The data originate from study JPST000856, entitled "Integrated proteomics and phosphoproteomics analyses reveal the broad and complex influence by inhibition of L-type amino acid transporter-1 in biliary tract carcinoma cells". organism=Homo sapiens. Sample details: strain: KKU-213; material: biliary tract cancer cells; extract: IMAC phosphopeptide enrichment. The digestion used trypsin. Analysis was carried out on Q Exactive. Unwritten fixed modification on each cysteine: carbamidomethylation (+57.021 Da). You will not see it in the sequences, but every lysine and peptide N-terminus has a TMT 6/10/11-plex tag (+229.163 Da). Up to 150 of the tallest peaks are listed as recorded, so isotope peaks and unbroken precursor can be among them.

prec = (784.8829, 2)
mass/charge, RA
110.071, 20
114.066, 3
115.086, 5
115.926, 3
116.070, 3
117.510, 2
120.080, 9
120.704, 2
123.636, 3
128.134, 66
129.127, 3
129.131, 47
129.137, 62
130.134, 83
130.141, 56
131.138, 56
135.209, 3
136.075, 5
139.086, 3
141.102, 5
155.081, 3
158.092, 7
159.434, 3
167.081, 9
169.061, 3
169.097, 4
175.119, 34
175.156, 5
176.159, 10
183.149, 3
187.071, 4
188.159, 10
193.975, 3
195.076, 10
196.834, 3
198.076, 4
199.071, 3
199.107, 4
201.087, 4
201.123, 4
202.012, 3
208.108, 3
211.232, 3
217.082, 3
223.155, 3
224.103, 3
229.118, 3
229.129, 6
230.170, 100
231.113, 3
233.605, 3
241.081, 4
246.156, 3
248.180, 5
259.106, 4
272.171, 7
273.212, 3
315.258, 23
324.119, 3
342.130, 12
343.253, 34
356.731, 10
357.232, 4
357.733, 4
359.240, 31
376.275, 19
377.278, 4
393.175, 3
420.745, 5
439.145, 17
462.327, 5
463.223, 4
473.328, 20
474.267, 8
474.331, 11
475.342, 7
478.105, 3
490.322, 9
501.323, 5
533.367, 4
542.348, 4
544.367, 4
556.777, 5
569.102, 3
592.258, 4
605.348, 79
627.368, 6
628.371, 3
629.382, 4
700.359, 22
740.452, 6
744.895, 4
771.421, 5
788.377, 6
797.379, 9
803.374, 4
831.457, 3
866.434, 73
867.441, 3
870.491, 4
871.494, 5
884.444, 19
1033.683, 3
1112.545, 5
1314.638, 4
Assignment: IFDPS[Phospho]PEDIAR
Conf.: very high
Modified residues: phosphorylation on S5
Mass error: +1.7 ppm
Explained intensity: 68%
Backbone bonds with an ion: 8 of 10
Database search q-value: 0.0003
Source protein: GTP-binding protein 8 (GTPBP8, Q8N3Z3)
Protein positions: 70-80
Neutral mass: 1567.751 Da
Order not shown by the fragments: P4-S5, P6-E7
Peak annotations: 120.080 is imm. F, 128.134 is reporter ion, 129.127 is reporter ion, 129.131 is reporter ion, 129.137 is reporter ion, 130.134 is reporter ion, 130.141 is reporter ion, 131.138 is reporter ion, 158.092 is y1-NH3, 175.119 is y1, 201.123 is internal-DI-CO, 229.118 is internal-DI, 229.129 is y2-NH3, 230.170 is tag ion, 246.156 is y2, 315.258 is a1, 324.119 is internal-PED-H2O, 342.130 is internal-PED, 343.253 is b1, 359.240 is y3, 462.327 is a2, 474.267 is y4, 490.322 is b2, 605.348 is b3, 700.359 is y6, 771.421 is b5-H3PO4, 866.434 is y8-H3PO4, 867.441 is y8-H3PO4 isotope, 1112.545 is b8-H3PO4